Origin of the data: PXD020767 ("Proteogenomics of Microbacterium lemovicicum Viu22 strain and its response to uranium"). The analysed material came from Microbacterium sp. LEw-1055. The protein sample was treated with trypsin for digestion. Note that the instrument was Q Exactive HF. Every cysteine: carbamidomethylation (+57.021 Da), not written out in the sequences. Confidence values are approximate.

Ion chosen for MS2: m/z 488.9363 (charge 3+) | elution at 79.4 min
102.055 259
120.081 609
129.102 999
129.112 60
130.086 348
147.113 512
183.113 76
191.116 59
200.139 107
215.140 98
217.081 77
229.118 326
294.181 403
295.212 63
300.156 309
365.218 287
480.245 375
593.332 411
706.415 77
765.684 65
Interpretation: AKLTTDELLDAFK
Assignment confidence: medium, 80%
Competing matches: AKLSTEELLDAFK - very low, 10%
Identified fragments (best match):
y1-H2O: 129.102
F immonium: 120.081
y1: 147.113
y5: 593.332
y2: 294.181
y4: 480.245
y1-NH3: 130.086
internal-LD: 229.118
internal-LDA: 300.156
y3: 365.218
E immonium: 102.055
b2: 200.139
internal-LT: 215.140
y6: 706.415
internal-TD: 217.081
y3++: 183.113
b3-H2O: 295.212